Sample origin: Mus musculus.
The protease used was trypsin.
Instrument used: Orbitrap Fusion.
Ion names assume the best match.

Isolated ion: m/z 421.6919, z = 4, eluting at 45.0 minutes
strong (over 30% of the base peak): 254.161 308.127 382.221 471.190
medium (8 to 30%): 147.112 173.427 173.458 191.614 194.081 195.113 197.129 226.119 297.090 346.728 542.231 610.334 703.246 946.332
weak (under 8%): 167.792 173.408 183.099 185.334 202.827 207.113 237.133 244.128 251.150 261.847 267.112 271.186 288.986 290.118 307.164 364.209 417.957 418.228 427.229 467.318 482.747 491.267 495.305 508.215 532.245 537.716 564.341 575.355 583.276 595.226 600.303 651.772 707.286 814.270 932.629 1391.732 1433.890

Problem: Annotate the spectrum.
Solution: b2 = 254.161 | y3 = 471.190 | b3 = 382.221 | y2 = 308.127 | y4 = 542.231 | y1 = 147.112 | b5 = 610.334 | b3^2 = 191.614 | internal-PQ = 226.119 | y7 = 946.332 | y5 = 703.246 | b7-18^2 = 418.228 | y6-17 = 814.270 | y8^2 = 537.716 | b8-17^2 = 482.747 | y9^2 = 595.226 | b4 = 495.305 | y10^2 = 651.772 | b3-18 = 364.209 | b8^2 = 491.267 | b3-17^2 = 183.099 | b2-17 = 237.133 | internal-DK = 244.128 | y11-17^2 = 707.286 | y2-18 = 290.118 | b7^2 = 427.229

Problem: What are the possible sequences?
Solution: RPQLDKDQC[Carboxymethyl]AYC[Carboxymethyl]K, 99%

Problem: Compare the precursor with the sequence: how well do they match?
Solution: The calculated m/z equals 421.6921; accordingly, the error equals -0.4 ppm.

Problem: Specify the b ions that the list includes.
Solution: b2, b3, b4, b5, b7 and b8.

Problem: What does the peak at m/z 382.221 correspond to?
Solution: m/z 382.221 is identified as b3, representing the first 3 residues (RPQ), charge 1+.